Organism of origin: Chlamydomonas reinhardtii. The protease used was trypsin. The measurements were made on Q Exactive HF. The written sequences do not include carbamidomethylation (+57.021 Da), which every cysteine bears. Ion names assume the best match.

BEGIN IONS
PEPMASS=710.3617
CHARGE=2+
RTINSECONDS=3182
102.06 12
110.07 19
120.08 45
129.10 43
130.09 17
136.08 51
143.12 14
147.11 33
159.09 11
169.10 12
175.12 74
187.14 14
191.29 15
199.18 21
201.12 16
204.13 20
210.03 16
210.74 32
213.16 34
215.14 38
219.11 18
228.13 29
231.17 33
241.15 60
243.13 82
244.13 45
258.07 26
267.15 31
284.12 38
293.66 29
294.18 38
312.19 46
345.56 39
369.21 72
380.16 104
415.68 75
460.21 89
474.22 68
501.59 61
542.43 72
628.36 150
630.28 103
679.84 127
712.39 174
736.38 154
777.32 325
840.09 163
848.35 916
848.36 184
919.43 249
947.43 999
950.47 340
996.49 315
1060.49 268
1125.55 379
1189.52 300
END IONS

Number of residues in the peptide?
Residue count: 13.

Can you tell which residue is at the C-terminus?
Valine, written V.

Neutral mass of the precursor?
(m/z − 1.00728) × 2 = 1418.709 Da.

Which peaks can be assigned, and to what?
102.06 immonium E
213.16 y2-H2O
231.17 y2
380.16 b7-H2O 2+
415.68 b8-H2O 2+
474.22 b9 2+
630.28 b6
777.32 b7
848.36 b8
919.43 a9
947.43 b9
1125.55 b11-CH4SO

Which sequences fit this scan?
RGDATEM[+15.9949]AVIELV
How sure: firm

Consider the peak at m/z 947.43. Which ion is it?
m/z 947.43 is assigned as b9, that is, the first 9 residues (RGDATEMAV), charge 1+.

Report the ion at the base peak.
At m/z 947.43: b9, corresponding to the first 9 residues (RGDATEMAV), charge 1+.